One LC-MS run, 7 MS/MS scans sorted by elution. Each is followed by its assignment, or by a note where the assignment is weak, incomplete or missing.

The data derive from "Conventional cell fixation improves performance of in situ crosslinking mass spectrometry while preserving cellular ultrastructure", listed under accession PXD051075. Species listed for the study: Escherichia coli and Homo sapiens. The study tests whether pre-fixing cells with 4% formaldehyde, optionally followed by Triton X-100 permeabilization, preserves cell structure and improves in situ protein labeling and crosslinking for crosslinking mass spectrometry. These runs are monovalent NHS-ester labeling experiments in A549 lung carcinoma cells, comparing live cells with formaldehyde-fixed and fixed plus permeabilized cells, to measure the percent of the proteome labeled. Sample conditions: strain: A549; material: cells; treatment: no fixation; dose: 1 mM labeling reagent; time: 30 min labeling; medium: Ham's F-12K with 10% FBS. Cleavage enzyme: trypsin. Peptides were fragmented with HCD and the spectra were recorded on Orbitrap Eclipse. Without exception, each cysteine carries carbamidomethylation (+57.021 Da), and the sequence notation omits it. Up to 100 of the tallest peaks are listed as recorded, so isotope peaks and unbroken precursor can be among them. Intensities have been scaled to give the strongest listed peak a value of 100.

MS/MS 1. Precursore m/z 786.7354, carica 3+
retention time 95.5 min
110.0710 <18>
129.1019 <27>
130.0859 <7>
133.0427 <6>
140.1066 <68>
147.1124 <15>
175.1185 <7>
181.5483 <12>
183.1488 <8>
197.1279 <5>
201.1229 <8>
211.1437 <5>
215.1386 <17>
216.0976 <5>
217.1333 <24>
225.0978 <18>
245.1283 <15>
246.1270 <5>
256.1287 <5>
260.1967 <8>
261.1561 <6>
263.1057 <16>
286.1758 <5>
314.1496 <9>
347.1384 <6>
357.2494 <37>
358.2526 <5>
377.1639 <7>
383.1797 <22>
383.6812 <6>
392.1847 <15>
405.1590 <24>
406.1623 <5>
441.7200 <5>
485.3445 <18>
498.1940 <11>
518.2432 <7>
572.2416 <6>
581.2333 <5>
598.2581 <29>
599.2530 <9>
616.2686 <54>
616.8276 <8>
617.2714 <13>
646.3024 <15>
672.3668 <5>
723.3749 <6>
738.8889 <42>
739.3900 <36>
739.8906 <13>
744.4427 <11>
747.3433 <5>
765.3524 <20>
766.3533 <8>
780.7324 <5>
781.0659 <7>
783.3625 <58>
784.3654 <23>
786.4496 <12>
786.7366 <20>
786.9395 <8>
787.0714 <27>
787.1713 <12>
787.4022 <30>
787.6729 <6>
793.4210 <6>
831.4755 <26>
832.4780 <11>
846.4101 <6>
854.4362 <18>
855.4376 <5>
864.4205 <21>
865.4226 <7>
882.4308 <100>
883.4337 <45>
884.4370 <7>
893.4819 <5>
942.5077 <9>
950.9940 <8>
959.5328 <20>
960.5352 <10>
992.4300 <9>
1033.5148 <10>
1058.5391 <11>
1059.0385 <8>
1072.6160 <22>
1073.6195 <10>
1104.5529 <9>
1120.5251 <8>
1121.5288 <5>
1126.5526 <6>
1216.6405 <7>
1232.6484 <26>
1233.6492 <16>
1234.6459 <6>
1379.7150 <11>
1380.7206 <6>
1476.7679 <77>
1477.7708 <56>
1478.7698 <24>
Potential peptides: {"HSTGDTK[+56.0262]VPFCLQSCVKPLK": 0.90}
Monoisotopic mass: 2357.1872 Da | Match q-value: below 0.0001
Fragment matches:
b8 882.4308
y12 1476.7679
b7 783.3625
y12 isotope 1477.7708
b8 isotope 883.4337
y12^2+ 738.8889
y3 357.2494
y12^2+ isotope 739.3900
p^3+ 2nd isotope 787.4022
y1-H2O 129.1019
p^3+ isotope 787.0714
y7 831.4755
y10 1232.6484
y12 2nd isotope 1478.7698
int PFC 405.1590
int PF-CO 217.1333
b7 isotope 784.3654
b7-H2O^2+ 383.1797
y9 1072.6160
b8-H2O 864.4205
y8 959.5328
b7-H2O 765.3524
p^3+ 786.7366
y4 485.3445
a8 854.4362
immonium H 110.0710
b2 225.0978
y10 isotope 1233.6492
b7^2+ 392.1847
y1 147.1124
int PF 245.1283
int PFCLQ 646.3024
y12^2+ 2nd isotope 739.8906
y6 744.4427
y7 isotope 832.4780
b5 498.1940
y11 1379.7150
y9 isotope 1073.6195
y8 isotope 960.5352
y8-NH3 942.5077
int PL-CO 183.1488
y2 260.1967
y10^2+ 616.8276
b7-H2O isotope 766.3533
y1-NH3 130.0859
b8-H2O isotope 865.4226
b8 2nd isotope 884.4370
p-H2O^3+ isotope 781.0659
int PFCL 518.2432
int SCV 347.1384
y11 isotope 1380.7206
b7-H2O^2+ isotope 383.6812
b10 1126.5526
y10 2nd isotope 1234.6459
immonium C(cam) 133.0427
int VP 197.1279
b8^2+ 441.7200
b6-H2O 581.2333
int PFC isotope 406.1623
int QS 216.0976
p-H2O^3+ 780.7324
int PL 211.1437
int TK[+56.0262] 286.1758
a8 isotope 855.4376
y3 isotope 358.2526

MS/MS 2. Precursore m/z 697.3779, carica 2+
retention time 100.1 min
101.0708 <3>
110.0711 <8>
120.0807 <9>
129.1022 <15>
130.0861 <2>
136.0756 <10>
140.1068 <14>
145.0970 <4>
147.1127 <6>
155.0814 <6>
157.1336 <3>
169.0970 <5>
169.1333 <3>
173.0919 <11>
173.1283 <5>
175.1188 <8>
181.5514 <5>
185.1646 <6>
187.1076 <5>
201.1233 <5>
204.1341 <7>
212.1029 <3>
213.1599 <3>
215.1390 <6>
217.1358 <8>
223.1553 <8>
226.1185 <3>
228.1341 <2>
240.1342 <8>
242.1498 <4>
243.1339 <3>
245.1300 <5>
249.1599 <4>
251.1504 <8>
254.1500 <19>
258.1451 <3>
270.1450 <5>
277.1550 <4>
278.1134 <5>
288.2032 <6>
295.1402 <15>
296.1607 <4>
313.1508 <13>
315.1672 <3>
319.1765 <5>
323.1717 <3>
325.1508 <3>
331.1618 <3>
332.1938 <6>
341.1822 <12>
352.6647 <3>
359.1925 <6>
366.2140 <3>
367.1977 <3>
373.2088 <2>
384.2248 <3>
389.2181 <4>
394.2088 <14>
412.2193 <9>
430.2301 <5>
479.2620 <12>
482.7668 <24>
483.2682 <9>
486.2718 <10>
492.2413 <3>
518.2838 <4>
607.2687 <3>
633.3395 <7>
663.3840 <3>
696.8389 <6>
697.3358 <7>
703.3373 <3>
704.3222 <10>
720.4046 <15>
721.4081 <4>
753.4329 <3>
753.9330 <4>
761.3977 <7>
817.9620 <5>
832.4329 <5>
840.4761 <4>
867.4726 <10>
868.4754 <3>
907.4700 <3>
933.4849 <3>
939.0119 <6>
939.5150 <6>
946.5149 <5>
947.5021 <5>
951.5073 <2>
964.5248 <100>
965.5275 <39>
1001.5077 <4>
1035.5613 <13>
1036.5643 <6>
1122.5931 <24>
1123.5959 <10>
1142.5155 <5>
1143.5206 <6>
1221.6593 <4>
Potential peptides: {"ATVSAPFGK[+56.0262]FQGK": 0.90}
Monoisotopic mass: 1392.7402 Da | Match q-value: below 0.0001
Fragment matches:
y8 964.5248
y8 isotope 965.5275
y8^2+ 482.7668
y10 1122.5931
b3-H2O 254.1500
y6 720.4046
y1-H2O 129.1022
y9 1035.5613
y4 479.2620
b4-H2O 341.1822
b2 173.0919
y7 867.4726
y10 isotope 1123.5959
int PFGK[+56.0262] 486.2718
immonium F 120.0807
y8^2+ isotope 483.2682
b5-H2O 412.2193
int PF-CO 217.1358
int VSA-H2O 240.1342
int PFGK[+56.0262]FQ 761.3977
int PFGK[+56.0262]F 633.3395
y2 204.1341
y1 147.1127
b2-H2O 155.0814
b4 359.1925
y3 332.1938
y9 isotope 1036.5643
int PF 245.1300
int TV 201.1233
b5 430.2301
int TV-CO 173.1283
int AP 169.0970
y8-NH3 947.5021
y2-NH3 187.1076
a2 145.0970
int GK[+56.0262] 242.1498
y9^2+ 518.2838
y6 isotope 721.4081
int FGK[+56.0262] 389.2181
y11 1221.6593
y3-NH3 315.1672
int VSA 258.1451
y7 isotope 868.4754
y5 663.3840
immonium Q 101.0708
y1-NH3 130.0861

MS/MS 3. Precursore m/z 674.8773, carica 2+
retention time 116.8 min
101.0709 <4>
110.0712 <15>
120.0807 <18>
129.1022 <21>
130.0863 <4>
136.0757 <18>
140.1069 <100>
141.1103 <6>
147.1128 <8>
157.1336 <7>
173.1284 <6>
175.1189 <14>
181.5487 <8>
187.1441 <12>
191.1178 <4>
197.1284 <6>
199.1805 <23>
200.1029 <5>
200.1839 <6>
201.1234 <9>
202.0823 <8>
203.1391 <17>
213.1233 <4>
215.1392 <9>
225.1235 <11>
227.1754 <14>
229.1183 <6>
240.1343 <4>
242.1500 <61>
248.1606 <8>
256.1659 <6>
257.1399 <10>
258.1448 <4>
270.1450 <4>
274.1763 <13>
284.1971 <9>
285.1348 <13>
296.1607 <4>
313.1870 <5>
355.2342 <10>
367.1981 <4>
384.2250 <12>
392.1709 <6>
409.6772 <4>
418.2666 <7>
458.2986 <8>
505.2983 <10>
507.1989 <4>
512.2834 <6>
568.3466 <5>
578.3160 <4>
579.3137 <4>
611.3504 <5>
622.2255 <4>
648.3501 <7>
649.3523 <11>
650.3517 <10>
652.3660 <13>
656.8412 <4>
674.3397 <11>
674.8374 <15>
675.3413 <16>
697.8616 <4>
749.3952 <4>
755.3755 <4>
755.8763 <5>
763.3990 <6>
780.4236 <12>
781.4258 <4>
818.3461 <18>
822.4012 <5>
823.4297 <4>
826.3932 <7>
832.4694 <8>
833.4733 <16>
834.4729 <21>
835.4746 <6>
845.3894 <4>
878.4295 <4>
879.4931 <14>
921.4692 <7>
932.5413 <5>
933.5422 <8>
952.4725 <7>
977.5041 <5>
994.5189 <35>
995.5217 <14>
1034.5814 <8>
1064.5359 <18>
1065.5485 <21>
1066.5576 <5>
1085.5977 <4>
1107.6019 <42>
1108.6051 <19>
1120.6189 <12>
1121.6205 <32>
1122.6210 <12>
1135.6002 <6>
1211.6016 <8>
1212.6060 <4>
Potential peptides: {"GK[+56.0262]LDVQFSGLTK": 0.90}
Monoisotopic mass: 1347.7398 Da | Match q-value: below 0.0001
Fragment matches:
b2 242.1500
y10 1107.6019
y9 994.5189
y1-H2O 129.1022
y10 isotope 1108.6051
immonium F 120.0807
y9 isotope 995.5217
y8 879.4931
y6 652.3660
y7 780.4236
b2-NH3 225.1235
y5 505.2983
b3 355.2342
y1 147.1128
y2 248.1606
y4 418.2666
y7-NH3 763.3990
y1-NH3 130.0863
immonium Q 101.0709
int SGL 258.1448
int SGL-H2O 240.1343
y7 isotope 781.4258

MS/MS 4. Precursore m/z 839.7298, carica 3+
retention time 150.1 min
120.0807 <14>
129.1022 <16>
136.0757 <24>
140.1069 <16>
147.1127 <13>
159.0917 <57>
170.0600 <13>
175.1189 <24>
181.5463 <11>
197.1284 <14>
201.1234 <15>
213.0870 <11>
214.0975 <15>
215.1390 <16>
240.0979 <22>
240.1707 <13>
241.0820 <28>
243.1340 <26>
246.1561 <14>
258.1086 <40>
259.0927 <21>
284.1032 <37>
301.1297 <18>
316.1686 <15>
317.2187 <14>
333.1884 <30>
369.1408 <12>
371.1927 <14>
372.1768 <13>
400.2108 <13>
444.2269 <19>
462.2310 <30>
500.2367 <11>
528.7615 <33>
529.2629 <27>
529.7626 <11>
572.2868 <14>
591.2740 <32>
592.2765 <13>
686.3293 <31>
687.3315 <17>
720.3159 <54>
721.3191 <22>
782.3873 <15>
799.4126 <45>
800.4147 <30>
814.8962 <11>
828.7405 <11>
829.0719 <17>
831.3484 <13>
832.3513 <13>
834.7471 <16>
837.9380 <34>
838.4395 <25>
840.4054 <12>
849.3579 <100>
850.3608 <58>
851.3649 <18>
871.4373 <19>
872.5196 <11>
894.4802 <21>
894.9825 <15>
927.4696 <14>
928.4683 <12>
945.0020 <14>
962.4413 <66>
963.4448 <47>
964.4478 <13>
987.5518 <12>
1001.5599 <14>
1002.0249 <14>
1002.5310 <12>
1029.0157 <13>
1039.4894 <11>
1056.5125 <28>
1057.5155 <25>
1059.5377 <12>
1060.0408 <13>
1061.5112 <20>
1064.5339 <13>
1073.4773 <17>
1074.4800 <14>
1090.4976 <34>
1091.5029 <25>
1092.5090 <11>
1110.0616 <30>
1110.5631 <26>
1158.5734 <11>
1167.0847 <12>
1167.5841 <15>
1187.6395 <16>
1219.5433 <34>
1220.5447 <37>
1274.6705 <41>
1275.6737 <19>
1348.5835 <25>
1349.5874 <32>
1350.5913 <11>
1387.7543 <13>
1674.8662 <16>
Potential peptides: {"K[+56.0262]MQQNIQELEEQLEEEESAR": 0.55, "[+56.0262]-KMQQNIQELEEQLEEEESAR": 0.35}
Too few site-determining ions to place the modification firmly.
Fragment matches, taking the likeliest candidate:
y7 849.3579
y8 962.4413
y7 isotope 850.3608
y6 720.3159
y8 isotope 963.4448
b6 799.4126
int QE 258.1086
y10 isotope 1220.5447
y10 1219.5433
y9 1090.4976
b8^2+ 528.7615
y11 isotope 1349.5874
y5 591.2740
b5 686.3293
y4 462.2310
b6 isotope 800.4147
y3 333.1884
int EE-H2O 241.0820
b8 1056.5125
b8^2+ isotope 529.2629
int EL 243.1340
b8 isotope 1057.5155
y11 1348.5835
y9 isotope 1091.5029
y1 175.1189
y6 isotope 721.3191
int QE-H2O 240.0979
int EE 259.0927
b3 444.2269
y7 2nd isotope 851.3649
y9-NH3 1073.4773
b5 isotope 687.3315
int EL-CO 215.1390
b2 316.1686
b6-NH3 782.3873
int IQE 371.1927
b7 927.4696
y2 246.1561
b4 572.2868
y9-NH3 isotope 1074.4800
y5 isotope 592.2765
y7-H2O 831.3484
y7-H2O isotope 832.3513
int ELE 372.1768
y8 2nd isotope 964.4478
b6^2+ 400.2108
b7 isotope 928.4683
b8^2+ 2nd isotope 529.7626
y9 2nd isotope 1092.5090
y11 2nd isotope 1350.5913
int QELE 500.2367
b8-NH3 1039.4894

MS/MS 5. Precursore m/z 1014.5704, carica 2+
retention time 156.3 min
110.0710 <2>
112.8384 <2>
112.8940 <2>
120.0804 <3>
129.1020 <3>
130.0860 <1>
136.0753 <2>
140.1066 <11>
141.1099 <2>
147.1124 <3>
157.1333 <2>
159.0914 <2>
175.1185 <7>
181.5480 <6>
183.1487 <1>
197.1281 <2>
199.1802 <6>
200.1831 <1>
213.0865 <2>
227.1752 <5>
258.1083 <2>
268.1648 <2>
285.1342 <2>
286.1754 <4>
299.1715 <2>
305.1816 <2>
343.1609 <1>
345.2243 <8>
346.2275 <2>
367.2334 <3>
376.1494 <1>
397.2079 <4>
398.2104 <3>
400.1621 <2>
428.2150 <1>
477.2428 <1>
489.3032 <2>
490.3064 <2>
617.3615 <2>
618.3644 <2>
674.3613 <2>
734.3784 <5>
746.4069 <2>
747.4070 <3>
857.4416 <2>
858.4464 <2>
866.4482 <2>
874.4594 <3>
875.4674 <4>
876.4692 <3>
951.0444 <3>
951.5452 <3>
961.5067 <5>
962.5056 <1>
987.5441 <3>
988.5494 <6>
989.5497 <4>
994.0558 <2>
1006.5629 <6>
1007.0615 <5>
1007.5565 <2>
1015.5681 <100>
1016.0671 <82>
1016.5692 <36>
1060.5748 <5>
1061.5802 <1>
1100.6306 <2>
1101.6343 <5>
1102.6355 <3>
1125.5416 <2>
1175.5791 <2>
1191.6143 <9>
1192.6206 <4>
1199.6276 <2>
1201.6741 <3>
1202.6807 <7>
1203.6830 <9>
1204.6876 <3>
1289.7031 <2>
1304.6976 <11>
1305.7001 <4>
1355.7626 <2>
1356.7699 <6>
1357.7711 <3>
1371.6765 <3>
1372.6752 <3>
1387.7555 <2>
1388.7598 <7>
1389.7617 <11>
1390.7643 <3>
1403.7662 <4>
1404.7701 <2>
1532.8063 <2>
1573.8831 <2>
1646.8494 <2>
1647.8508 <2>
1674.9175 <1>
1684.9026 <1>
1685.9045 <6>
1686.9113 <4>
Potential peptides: {"LLETK[+56.0262]WTLLQEQK[+56.0262]SAK": 0.40}
Fragment matches:
a2 199.1802
b2 227.1752
y8 987.5441
y1-H2O 129.1020
y7 874.4594
y10 1201.6741
y1 147.1124
y7-NH3 857.4416
y6 746.4069
y9 1100.6306
y7-NH3 isotope 858.4464
y3 305.1816
y11 1387.7555
y4 489.3032
y5 617.3615
immonium W 159.0914
a2 isotope 200.1831
y1-NH3 130.0860

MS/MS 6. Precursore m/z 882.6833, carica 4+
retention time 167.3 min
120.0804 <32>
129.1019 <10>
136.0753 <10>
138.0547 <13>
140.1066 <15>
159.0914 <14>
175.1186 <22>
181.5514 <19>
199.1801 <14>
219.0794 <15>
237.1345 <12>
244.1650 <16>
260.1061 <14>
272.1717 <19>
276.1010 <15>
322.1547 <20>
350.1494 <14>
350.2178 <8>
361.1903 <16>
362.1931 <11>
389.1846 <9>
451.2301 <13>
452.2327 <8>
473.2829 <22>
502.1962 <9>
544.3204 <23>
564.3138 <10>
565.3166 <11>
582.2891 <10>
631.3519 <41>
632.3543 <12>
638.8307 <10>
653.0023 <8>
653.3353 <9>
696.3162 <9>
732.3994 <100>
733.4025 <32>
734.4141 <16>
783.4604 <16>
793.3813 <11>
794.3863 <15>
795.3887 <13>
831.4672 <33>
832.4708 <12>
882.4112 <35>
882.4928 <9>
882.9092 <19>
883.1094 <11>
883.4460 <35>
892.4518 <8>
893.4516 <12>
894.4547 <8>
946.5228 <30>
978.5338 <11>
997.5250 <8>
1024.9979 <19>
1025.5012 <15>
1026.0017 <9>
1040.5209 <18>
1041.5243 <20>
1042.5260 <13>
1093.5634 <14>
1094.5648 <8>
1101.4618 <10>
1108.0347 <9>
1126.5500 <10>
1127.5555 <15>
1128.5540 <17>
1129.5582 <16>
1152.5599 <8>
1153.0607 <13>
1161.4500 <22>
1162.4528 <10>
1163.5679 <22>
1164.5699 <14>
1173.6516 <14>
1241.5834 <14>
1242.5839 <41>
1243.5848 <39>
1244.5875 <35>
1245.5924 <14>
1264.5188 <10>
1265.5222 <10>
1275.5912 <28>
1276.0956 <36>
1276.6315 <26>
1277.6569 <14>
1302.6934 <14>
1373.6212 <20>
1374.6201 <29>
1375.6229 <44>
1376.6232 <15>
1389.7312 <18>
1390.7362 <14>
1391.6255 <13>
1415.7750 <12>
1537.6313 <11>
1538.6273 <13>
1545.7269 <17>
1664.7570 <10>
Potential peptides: {"VHLAEK[+56.0262]GDGAELIWDKDDPSAMDFVTSAANLR": 0.90}
Monoisotopic mass: 3526.7038 Da | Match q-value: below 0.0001
Fragment matches:
y7 732.3994
y6 631.3519
b23^2+ isotope 1276.0956
y8 831.4672
immonium F 120.0804
y7 isotope 733.4025
b23^2+ 1275.5912
y5 544.3204
y4 473.2829
b11 1163.5679
y1 175.1186
b18^2+ 1024.9979
b13 1389.7312
y28-NH3^2+ 1545.7269
b18^2+ isotope 1025.5012
y10 1093.5634
b13 isotope 1390.7362
b11 isotope 1164.5699
immonium W 159.0914
b21^2+ isotope 1153.0607
int HLAE 451.2301
y6 isotope 632.3543
y8 isotope 832.4708
b2 237.1345
y9 978.5338
b11^2+ 582.2891
b12^2+ 638.8307
int PSAMD 502.1962
b20-H2O^2+ 1108.0347
b18^2+ 2nd isotope 1026.0017
b3 350.2178
b21^2+ 1152.5599
int HLAE isotope 452.2327
y10 isotope 1094.5648

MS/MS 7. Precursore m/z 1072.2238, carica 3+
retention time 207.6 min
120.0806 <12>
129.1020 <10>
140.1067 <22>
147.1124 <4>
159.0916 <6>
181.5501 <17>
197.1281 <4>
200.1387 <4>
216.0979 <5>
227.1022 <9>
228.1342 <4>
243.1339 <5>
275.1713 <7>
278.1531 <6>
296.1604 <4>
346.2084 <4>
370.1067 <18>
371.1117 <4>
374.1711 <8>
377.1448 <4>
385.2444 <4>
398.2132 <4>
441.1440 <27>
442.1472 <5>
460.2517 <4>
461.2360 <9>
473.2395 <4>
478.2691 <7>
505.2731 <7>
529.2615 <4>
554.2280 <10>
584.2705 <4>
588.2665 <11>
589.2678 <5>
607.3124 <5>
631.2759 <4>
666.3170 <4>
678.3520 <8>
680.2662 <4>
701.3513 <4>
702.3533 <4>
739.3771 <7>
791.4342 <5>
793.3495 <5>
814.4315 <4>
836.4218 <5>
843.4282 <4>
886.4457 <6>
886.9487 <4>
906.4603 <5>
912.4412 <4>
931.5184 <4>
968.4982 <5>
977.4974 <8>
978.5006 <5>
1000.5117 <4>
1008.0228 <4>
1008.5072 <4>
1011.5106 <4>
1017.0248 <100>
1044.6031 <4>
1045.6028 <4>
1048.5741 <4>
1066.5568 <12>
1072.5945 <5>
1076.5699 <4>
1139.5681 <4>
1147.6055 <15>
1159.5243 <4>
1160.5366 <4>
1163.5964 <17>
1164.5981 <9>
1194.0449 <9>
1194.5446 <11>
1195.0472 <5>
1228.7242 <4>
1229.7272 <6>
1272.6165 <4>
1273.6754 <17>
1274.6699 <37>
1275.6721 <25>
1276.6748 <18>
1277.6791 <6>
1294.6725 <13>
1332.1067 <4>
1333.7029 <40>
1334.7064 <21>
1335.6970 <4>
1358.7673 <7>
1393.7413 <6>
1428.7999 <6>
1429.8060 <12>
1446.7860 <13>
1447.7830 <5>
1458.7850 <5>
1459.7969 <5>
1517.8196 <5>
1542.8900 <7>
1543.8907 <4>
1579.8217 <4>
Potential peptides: {"ELASQPDVDGFLVGGASLK[+56.0262]PEFVDIIN[+0.9840]AKQ": 0.40}
Fragment matches:
y11 1274.6699
y11 isotope 1275.6721
y11 2nd isotope 1276.6748
immonium F 120.0806
y4 461.2360
y2 275.1713
y11 3rd isotope 1277.6791
y12 1458.7850
y12 isotope 1459.7969
b2 243.1339
y3 346.2084
b11 isotope 1160.5366
b5 529.2615
y9 1048.5741
b11 1159.5243
b3-H2O 296.1604
b12 1272.6165